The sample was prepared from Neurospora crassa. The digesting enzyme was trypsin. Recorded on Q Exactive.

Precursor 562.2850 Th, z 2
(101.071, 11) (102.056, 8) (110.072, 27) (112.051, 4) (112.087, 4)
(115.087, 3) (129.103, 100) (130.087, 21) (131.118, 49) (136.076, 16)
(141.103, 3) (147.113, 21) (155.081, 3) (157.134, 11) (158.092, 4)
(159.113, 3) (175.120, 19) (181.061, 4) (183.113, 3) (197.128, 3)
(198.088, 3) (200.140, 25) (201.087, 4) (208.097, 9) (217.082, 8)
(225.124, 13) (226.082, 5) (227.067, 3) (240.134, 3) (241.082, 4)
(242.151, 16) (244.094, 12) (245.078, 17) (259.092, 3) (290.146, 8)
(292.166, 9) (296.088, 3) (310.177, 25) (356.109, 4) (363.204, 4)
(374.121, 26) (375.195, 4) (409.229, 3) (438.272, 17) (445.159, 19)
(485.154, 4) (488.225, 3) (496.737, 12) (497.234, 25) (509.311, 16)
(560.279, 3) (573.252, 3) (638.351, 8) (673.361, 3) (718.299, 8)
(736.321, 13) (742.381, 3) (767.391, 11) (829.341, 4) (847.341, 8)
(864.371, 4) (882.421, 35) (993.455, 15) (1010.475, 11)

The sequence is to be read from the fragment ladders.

The precursor has m/z 562.2850 and charge 2+, which gives a neutral mass of 1122.555 Da.

Series: y; read from: C-terminus; start: water plus a proton (19.018):
y1 147.113: +128.095 = K
y2 310.177: +163.064 = Y
y3 438.272: +128.095 = K
y4 509.311: +71.039 = A
y5 638.351: +129.040 = E
y6 767.391: +129.040 = E
y7 882.421: +115.030 = D
y8 1010.475: +128.054 = Q
Subtract the last y ion from the whole peptide (MH+): 113.09 = L/I

The matching sequence is IQDEEAKYK, which has a calculated mass of 1122.556 Da. Telling L from I takes more than these masses.

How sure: high, 99%
Assignments: 101.071 is immonium Q, 102.056 is immonium E, 129.103 is y1-H2O, 130.087 is y1-NH3, 136.076 is immonium Y, 147.113 is y1, 225.124 is b2-NH3, 242.151 is b2, 292.166 is y2-H2O, 310.177 is y2, 356.109 is DEE-H2O internal, 363.204 is AKY internal, 374.121 is DEE internal, 375.195 is y6-H2O++, 438.272 is y3, 445.159 is DEEA internal, 496.737 is y8-H2O++, 497.234 is y8-NH3++, 509.311 is y4, 638.351 is y5, 767.391 is y6, 882.421 is y7, 993.455 is y8-NH3, 1010.475 is y8